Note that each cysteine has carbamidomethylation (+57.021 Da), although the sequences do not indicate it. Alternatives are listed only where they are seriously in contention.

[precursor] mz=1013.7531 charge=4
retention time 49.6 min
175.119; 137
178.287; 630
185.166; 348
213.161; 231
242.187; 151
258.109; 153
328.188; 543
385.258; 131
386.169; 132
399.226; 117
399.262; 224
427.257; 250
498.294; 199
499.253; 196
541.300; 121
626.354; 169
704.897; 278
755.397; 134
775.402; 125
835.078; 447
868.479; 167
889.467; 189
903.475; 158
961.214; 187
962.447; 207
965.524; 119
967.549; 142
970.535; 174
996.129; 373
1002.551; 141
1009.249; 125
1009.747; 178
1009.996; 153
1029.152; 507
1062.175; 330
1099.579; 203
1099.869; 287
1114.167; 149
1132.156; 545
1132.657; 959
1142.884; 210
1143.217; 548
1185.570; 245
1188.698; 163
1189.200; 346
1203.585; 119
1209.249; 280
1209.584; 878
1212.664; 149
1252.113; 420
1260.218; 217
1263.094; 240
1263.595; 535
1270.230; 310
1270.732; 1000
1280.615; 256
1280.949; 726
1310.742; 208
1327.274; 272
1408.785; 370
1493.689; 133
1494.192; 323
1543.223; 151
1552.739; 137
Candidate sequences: none found

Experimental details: The sample is from Escherichia coli. Recorded for this sample: fraction: peptide SEC fraction 6. Digest: trypsin. Spectra from Orbitrap Fusion Lumos, fragmentation method HCD.